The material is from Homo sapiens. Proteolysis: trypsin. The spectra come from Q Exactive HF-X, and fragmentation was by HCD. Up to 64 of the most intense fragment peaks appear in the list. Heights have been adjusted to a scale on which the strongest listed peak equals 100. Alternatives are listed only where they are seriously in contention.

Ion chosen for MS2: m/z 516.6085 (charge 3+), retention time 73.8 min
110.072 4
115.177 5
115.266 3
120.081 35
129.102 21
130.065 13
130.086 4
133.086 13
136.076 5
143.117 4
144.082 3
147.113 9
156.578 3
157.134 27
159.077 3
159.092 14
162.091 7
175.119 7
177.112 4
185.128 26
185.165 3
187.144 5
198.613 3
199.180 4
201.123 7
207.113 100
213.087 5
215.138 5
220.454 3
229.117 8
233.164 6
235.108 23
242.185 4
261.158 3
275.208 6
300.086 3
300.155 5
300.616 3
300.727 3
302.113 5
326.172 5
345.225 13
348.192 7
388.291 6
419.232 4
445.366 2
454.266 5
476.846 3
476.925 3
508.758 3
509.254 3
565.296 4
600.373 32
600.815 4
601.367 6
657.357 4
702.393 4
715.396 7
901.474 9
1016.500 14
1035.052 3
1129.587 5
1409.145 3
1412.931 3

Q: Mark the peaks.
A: immonium F (120.081), y1-H2O (129.102), y1-NH3 (130.086), y1 (147.113), int LA-CO (157.134), immonium W (159.092), int LA (185.128), int LD-CO (201.123), a2 (207.113), int DP (213.087), int LD (229.117), int FL-CO (233.164), b2 (235.108), int LK (242.185), int FL (261.158), y2 (275.208), int ALD (300.155), int DW (302.113), int PDL (326.172), b3 (348.192), y3 (388.291), b4 (419.232), int PDLK (454.266), y8++ (508.758), y9++ (565.296), y5 (600.373), y10++ (600.815), y11++ (657.357), y6 (715.396), y7 (901.474), y8 (1016.500), y9 (1129.587)

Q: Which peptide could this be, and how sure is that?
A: SFLALDWDPDLKK - 99%

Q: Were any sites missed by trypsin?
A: The sequence shows 1: after K12.

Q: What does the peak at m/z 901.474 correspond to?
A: Ion y7 is the peak at m/z 901.474: the last 7 residues (WDPDLKK), charge 1+.

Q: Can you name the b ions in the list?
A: b2, b3 and b4.